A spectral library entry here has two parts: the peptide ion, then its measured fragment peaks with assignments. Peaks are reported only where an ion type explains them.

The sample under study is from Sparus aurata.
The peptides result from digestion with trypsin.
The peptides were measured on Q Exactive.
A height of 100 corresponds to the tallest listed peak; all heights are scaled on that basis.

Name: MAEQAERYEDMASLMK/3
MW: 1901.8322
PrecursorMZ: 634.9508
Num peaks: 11
136.075 95 imm. Y
147.112 100 y1
175.090 67 a2
203.084 33 b2
278.152 38 y2
391.234 24 y3
549.302 14 y5
680.343 14 y6
786.361 20 y13++
850.879 31 y14++
886.398 42 y15++
Match confidence: confident

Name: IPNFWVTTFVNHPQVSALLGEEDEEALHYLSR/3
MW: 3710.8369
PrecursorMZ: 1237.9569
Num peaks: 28
325.184 30 b3
359.169 69 internal PNF
444.258 36 a4
472.252 37 b4
538.294 38 y4
545.250 38 internal PNFW
644.315 38 internal PNFWV
658.331 19 b5
675.351 40 y5
757.400 32 b6
859.480 20 y7
1117.562 34 y9
1128.555 22 y20++
1188.566 21 y21-NH3++
1232.579 26 y10
1303.635 23 y23++
1361.623 27 y11
1427.689 29 y25++
1473.658 19 y12-NH3
1478.221 66 y26++
1527.748 53 y27++
1547.686 100 y13
1620.775 21 y28++
1621.289 46 y28++ isotope
1660.761 53 y14
1773.850 24 y15
1931.924 28 y17
2256.084 38 y20
Match confidence: confident

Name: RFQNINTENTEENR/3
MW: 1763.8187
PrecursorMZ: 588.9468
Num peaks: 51
158.092 3 y1-NH3
175.118 16 y1
188.102 7 internal NT-CO
198.086 13 internal NT-H2O
200.138 4 internal NI-CO
203.101 9 internal TE-CO
213.086 6 internal TE-H2O
216.097 18 internal NT
228.133 6 internal NI
231.096 8 internal TE
272.134 7 y2-NH3
273.641 3 b4++
289.160 25 y2
304.175 13 b2
330.182 3 b5++
401.176 4 y3-NH3
404.238 5 a3
418.202 25 y3
428.722 12 b7-H2O++
432.233 30 b3
437.728 10 b7++
493.740 3 b8-NH3++
518.281 12 a4
529.248 8 b4-NH3
546.275 100 b4
547.244 25 y4
631.363 33 a5
648.290 34 y5
659.358 46 b5
744.322 13 y6-H2O
745.305 26 y6-NH3
745.410 4 a6
756.374 4 b6-NH3
762.333 82 y6
773.400 40 b6
846.454 8 a7
856.437 12 b7-H2O
873.364 8 y7-H2O
874.355 9 y7-NH3
874.447 13 b7
891.374 23 y7
974.409 4 y8-H2O
975.398 6 y8-NH3
975.496 4 a8
986.466 4 b8-NH3
992.422 19 y8
1003.491 11 b8
1088.455 7 y9-H2O
1089.442 11 y9-NH3
1106.464 15 y9
1117.532 3 b9
Match confidence: confident

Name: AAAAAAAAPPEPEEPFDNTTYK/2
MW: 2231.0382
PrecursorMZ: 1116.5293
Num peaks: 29
169.096 9 internal AP
214.117 14 b3
227.101 3 internal PE
240.132 6 internal AAP
257.159 7 a4
285.154 25 b4
310.175 3 y2
311.169 19 internal AAAP
324.154 7 internal PPE
328.195 13 a5
356.143 3 internal EPE
356.191 32 b5
399.233 10 a6
427.228 56 b6
470.271 12 a7
480.255 4 b7-H2O
498.264 68 b7
541.307 3 a8
551.295 3 b8-H2O
569.300 17 b8
626.312 5 y5
679.288 12 internal PPEPEE
832.372 55 y14++
985.457 20 y8
1340.591 24 y11
1566.683 15 y13
1645.725 11 y14-H2O
1663.739 100 y14
1734.775 8 y15
Match confidence: confident

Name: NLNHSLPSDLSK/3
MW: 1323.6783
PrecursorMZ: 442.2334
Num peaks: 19
110.071 86 imm. H
129.102 96 y1-H2O
130.086 62 y1-NH3
147.112 100 y1
200.138 45 a2
228.133 14 b2
234.144 47 y2
300.117 45 internal PSD
323.672 63 y6++
347.227 30 y3
385.206 17 internal SLPS
413.201 17 internal LPSD
462.208 13 b4-NH3
479.234 11 b4
548.253 12 b5-H2O
549.283 47 y5
566.265 22 b5
646.337 97 y6
846.453 12 y8
Match confidence: confident